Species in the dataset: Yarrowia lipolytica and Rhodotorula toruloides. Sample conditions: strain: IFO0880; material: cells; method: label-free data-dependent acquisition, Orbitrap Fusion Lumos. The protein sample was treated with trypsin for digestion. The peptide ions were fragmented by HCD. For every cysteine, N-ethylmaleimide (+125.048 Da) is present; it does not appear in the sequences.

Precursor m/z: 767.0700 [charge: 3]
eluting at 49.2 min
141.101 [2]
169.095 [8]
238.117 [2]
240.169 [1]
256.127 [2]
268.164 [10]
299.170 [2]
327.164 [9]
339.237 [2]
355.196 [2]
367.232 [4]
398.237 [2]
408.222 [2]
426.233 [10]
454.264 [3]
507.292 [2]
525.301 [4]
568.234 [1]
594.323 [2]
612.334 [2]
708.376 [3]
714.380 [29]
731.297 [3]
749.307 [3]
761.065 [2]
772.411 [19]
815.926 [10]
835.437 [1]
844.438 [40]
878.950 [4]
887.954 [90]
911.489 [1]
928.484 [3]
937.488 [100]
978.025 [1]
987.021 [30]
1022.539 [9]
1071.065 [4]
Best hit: ASPAVVSGSPASTATSSLSAAARPR
ID confidence: probable
Lower-ranked matches: n/a
PTMs: none
Monoisotopic mass: 2298.1928 Da
Bonds covered: 9 of 24
Protein match: Autophagy-related protein 11 (FGENESH: predicted gene_3.268, A0A0K3CFH6)
Precursor neutral mass: 2298.188 Da
Identified fragments:
y12²⁺	594.32
y16²⁺	772.41
y17²⁺	815.93
y18²⁺	844.44
y19²⁺	887.95
y20²⁺	937.49
y21²⁺	987.02
y22²⁺	1022.54
y23²⁺	1071.07
y23³⁺	714.38
b3	256.13
b4	327.16
b5	426.23
b6	525.30
b7	612.33
y19-H2O²⁺	878.95
y20-H2O²⁺	928.48
b3-H2O	238.12
b5-H2O	408.22
b6-H2O	507.29
a4	299.17
a5	398.24
prec-H2O³⁺	761.07
int. PA-CO	141.10
int. PA	169.10
int. PAV	268.16
int. SPAV	355.20
int. PAVV	367.23
int. PAVVS	454.26